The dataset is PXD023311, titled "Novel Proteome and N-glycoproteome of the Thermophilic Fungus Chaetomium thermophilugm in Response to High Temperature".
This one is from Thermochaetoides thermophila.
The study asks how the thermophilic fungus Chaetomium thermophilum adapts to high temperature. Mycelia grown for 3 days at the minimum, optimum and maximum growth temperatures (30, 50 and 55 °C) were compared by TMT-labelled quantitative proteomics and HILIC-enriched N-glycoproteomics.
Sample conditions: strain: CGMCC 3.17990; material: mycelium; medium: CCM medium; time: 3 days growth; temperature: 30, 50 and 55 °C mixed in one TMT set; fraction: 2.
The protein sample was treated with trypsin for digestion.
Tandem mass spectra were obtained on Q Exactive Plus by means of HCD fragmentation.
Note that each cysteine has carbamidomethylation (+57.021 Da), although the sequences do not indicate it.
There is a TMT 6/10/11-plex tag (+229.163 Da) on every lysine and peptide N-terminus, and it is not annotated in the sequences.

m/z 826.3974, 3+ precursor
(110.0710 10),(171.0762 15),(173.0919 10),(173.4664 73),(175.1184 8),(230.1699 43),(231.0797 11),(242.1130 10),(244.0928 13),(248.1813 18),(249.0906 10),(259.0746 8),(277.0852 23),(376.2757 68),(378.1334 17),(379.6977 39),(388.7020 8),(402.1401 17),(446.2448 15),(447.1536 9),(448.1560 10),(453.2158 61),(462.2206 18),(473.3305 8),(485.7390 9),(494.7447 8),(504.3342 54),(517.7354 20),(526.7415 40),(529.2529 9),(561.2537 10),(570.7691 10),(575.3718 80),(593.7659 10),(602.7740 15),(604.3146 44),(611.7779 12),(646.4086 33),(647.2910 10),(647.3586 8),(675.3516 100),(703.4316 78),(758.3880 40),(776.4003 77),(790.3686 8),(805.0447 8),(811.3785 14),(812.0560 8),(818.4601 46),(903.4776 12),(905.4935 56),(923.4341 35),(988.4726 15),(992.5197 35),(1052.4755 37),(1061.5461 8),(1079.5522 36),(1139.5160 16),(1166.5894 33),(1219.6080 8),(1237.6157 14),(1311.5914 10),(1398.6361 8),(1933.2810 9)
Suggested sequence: TDSAATM[Oxidation]ESTASSSSN[Deamidated]GAAQK [firm]
Molecular formula: C92[13C]8H167N25[15N]2O43S | Monoisotopic mass: 2476.1641 Da | Intensity explained: 68% | Cleavages seen: 18 of 20 | Protein: Deoxyuridine 5'-triphosphate nucleotidohydrolase (CTHT_0061030, G0SF72) | Organism: Chaetomium thermophilum | Observed mass: 2476.170 Da | Residues the ladder does not order: T1-D2, S3-A4
Marked peaks: 675.3516 -> b5; 575.3718 -> y3; 703.4316 -> y5; 776.4003 -> b6; 376.2757 -> y1; 905.4935 -> y7; 504.3342 -> y2; 818.4601 -> y6; 604.3146 -> b4; 230.1699 -> intact tag; 758.3880 -> b6-H2O; 1052.4755 -> b8; 1079.5522 -> y9; 992.5197 -> y8; 923.4341 -> b7; 646.4086 -> y4; 1166.5894 -> y10; 277.0852 -> int. M[Oxidation]E; 378.1334 -> int. TM[Oxidation]E; 1139.5160 -> b9; 988.4726 -> b8-CH4SO; 446.2448 -> b2; 1237.6157 -> y11; 244.0928 -> int. N[Deamidated]GA; 231.0797 -> int. TM[Oxidation]-H2O; 249.0906 -> int. TM[Oxidation]; 1311.5914 -> b11; 173.0919 -> int. AT; 1398.6361 -> b12; 1061.5461 -> y9-H2O; 647.3586 -> a5; 1219.6080 -> y11-H2O; 259.0746 -> int. M[Oxidation]E-H2O